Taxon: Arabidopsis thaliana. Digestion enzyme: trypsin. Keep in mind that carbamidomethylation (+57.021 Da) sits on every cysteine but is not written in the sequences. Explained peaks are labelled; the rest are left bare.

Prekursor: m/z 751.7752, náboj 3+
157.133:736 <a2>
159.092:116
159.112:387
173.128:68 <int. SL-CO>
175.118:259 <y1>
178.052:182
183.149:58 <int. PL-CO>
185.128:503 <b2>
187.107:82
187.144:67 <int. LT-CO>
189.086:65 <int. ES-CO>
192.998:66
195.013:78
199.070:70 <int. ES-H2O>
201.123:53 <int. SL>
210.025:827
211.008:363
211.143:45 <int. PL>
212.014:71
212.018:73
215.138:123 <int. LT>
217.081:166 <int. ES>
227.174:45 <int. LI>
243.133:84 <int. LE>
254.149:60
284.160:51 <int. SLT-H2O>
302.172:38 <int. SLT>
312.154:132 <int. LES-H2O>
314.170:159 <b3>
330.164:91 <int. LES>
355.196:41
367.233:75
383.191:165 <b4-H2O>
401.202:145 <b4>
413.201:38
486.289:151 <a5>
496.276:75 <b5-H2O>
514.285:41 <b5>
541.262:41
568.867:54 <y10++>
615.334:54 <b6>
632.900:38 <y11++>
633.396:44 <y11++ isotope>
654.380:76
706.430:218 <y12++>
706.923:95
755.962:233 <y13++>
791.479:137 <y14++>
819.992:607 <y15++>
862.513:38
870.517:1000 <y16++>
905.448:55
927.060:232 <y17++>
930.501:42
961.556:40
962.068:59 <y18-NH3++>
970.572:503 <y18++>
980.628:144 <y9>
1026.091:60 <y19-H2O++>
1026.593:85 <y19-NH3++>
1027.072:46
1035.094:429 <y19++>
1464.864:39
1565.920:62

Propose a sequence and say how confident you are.
ALESLTGAVFQRPPLISAVKR
P(correct): 0.99

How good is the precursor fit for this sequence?
m/z (calc) = 751.7741; error = +1.5 ppm.